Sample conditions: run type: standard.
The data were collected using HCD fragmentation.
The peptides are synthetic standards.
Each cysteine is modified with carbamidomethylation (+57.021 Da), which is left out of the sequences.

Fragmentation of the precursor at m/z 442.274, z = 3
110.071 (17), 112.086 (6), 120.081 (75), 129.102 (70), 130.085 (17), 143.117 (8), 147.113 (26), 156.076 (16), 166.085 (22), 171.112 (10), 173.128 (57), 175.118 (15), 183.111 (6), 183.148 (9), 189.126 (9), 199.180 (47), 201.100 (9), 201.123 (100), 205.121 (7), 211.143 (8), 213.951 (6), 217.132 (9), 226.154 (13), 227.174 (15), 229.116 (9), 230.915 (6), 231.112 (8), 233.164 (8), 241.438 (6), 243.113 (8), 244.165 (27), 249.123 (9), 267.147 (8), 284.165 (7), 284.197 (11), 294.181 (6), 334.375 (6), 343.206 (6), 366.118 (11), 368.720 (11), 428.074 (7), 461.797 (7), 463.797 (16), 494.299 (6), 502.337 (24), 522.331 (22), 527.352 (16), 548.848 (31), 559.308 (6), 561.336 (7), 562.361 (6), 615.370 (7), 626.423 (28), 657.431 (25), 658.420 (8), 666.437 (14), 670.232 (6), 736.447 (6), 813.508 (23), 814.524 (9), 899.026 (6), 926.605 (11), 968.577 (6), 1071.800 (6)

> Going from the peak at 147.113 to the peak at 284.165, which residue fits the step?
The gap amounts to 137.052; the matching residue is histidine (H) at residue mass 137.059.

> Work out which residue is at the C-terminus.
K, lysine.

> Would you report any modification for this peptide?
Nope.

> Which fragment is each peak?
y1+ (147.113), y2+ (284.165), y5+ (666.437), y6+ (813.508), y7+ (926.605), y7++ (463.797), y9++ (548.848), b2+ (229.116), y1-H2O+ (129.102), y1-NH3+ (130.085), y2-NH3+ (267.147), b5-H2O+ (494.299), a2+ (201.123), int LGL (284.197), immonium H (110.071), immonium R-NH3 (112.086), immonium F (120.081)

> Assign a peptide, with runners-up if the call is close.
DLGLLFLRLHK (0.99)

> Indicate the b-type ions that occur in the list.
b2.